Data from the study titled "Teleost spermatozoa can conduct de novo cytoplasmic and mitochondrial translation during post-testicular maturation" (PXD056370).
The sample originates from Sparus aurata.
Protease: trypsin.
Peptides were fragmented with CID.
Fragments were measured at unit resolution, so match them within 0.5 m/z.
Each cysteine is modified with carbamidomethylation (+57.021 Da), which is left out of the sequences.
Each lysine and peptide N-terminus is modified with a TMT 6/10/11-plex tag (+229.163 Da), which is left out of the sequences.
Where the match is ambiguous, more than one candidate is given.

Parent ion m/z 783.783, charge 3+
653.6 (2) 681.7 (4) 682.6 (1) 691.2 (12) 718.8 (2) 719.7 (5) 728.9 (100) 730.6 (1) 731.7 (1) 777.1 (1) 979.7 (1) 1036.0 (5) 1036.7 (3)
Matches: {"DLPQITAAVLLAEQQHLLF": "60%"}
Ion assignments: 691.2 (y12(2+)) | 1036.0 (b17(2+))